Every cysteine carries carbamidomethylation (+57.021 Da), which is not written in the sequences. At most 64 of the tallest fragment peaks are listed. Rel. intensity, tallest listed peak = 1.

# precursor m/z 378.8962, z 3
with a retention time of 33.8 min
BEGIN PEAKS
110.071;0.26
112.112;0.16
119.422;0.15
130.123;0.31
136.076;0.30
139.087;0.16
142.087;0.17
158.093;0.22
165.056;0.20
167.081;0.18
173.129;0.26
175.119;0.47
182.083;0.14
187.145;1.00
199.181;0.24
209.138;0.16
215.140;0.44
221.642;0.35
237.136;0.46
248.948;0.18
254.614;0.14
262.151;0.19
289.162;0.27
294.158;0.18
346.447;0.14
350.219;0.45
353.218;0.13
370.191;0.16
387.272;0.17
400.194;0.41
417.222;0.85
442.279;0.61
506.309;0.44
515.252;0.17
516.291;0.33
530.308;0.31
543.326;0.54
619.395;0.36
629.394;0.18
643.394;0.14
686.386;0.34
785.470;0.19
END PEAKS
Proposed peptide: IVHVGLVQNR
Confidence in the match: firm, 99%
Modifications: none
Elemental formula: C50H87N17O13
Monoisotopic mass: 1133.6669 Da
Precursor mass error: -0.1 ppm
Explained intensity: 35%
Bonds covered: 6 of 9
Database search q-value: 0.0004
Protein's organism: Homo sapiens
Precursor neutral mass: 1133.667 Da
Order not shown by the fragments: I1-H3, V4-G5
Ion assignments:
m/z 110.071: imm. H
m/z 158.093: y1-NH3
m/z 175.119: y1
m/z 289.162: y2
m/z 294.158: HVG internal
m/z 350.219: b3
m/z 400.194: y3-NH3
m/z 417.222: y3
m/z 506.309: b5
m/z 516.291: y4
m/z 619.395: b6
m/z 785.470: y7

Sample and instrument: Taxonomy: Homo sapiens. Conditions of this sample: material: laser-microdissected kidney biopsy tissue (FFPE); clinical group: idiopathic nephrotic syndrome. The digesting enzyme was trypsin. Spectra were acquired by HCD fragmentation; the instrument was Orbitrap Exploris 480.